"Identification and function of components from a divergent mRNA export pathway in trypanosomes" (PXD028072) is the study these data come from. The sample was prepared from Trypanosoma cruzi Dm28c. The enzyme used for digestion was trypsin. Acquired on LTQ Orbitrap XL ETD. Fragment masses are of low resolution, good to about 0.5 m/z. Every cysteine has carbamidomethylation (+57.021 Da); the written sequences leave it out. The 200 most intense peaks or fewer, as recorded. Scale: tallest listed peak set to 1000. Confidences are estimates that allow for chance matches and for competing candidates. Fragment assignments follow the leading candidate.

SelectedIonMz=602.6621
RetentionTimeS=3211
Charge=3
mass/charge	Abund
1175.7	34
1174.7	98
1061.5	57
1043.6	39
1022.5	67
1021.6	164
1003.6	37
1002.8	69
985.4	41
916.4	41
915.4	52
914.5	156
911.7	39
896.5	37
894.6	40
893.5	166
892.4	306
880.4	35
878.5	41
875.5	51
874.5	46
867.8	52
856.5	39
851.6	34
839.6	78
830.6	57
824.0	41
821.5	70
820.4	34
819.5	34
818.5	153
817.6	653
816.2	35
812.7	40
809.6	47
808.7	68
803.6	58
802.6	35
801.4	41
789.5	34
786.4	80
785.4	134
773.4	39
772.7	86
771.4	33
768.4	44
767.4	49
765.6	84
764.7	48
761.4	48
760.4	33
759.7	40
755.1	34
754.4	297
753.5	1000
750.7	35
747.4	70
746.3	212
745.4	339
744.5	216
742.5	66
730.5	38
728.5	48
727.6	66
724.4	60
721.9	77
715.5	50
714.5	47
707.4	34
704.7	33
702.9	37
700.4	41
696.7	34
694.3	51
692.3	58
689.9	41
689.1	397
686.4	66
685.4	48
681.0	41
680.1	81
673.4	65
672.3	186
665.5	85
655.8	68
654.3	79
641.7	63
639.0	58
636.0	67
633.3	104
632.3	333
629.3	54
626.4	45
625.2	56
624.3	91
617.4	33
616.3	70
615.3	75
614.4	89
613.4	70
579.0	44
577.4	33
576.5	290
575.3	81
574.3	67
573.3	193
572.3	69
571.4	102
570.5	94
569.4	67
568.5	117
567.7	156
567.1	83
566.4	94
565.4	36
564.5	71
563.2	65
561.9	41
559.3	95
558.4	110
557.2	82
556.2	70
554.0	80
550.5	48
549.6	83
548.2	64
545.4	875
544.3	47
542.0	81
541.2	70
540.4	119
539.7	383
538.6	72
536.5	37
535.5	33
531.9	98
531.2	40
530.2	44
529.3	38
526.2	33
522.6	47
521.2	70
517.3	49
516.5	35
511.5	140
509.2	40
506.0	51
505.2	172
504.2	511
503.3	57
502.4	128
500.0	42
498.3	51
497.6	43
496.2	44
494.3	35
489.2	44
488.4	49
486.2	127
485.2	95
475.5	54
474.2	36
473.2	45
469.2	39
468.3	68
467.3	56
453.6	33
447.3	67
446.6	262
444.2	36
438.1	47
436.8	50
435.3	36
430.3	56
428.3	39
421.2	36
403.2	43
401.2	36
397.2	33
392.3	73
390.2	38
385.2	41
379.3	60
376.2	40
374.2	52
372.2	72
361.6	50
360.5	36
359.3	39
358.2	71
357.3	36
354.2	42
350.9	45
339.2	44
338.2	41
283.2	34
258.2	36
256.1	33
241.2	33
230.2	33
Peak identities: y4+ (504.2), y5+ +K (632.3), y6+ +L (745.4), y7+ +F (892.4), y7++ (446.6), y8+ +E (1021.6), y8++ (511.5), y9++ +L (567.7), y10++ +L (624.3), y11++ +E (689.1), y12++ +E (753.5), y13++ +K (817.6), y13+++ (545.4), b4+ (430.3), b6+ +EL (672.3), b7+ +L (785.4), b8+ +E (914.5), b9+ +F (1061.5), b10+ +L (1174.7), y11-H2O++ (680.1), y12-H2O++ (744.5), y4+ iso1 (505.2), y5+ iso1 (633.3), b6+ iso1 (673.4), y6+ iso1 (746.3), b7+ iso1 (786.4), y7+ iso1 (893.5), b8+ iso1 (915.4), y8+ iso1 (1022.5), b10+ iso1 (1175.7)
Suggested sequence: ATKEELLEFLKPMEK (high)
Calculated monoisotopic mass: 1804.9645 Da; Mass error: -0.0 ppm; Explained intensity: 41%; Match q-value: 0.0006; Neutral mass: 1804.964 Da; Stretches of unproven order: A1-T2, P12-K15